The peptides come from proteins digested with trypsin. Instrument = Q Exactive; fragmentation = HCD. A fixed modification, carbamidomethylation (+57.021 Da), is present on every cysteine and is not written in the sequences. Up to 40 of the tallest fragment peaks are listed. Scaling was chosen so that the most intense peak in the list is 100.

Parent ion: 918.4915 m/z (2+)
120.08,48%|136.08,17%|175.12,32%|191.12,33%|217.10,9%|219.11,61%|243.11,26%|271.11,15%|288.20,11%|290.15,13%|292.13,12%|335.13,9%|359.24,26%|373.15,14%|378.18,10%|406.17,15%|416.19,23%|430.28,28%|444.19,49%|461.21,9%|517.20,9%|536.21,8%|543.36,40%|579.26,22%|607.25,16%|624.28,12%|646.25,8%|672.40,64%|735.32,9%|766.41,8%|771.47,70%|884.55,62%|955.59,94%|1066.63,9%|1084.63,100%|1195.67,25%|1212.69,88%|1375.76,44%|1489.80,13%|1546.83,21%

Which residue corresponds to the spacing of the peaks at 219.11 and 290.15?
Difference 71.04, in line with alanine (A) (residue mass 71.04).

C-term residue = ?
It is arginine (R).

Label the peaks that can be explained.
y1 +R at 175.12, y2 +L at 288.20, y3 +A at 359.24, y4 +A at 430.28, y5 +L at 543.36, y6 +E at 672.40, y7 +V at 771.47, y8 +L at 884.55, y9 +A at 955.59, y10 +E at 1084.63, y11 +Q at 1212.69, y12 +Y at 1375.76, y13 +N at 1489.80, y14 +G at 1546.83, b2 +FA at 219.11, b3 +A at 290.15, b5 +GN at 461.21, b6 +Y at 624.28, y10-H2O at 1066.63, y11-NH3 at 1195.67, b5-NH3 at 444.19, b6-NH3 at 607.25, b7-NH3 at 735.32, a2 at 191.12, internal AGN at 243.11, internal YQ at 292.13, internal GNY at 335.13, internal NYQ at 406.17, immonium F at 120.08, immonium Y at 136.08

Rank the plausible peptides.
FAAGNYQEALVELAALR (very strong)

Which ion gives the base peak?
m/z 1084.63 represents y10, namely the last 10 residues (EALVELAALR), charge 1+.

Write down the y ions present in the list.
y1, y2, y3, y4, y5, y6, y7, y8, y9, y10, y11, y12, y13 and y14.

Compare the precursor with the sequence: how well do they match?
The error is +5.8 ppm, given a calculated m/z of 918.4862.

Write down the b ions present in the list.
b2, b3, b5 and b6.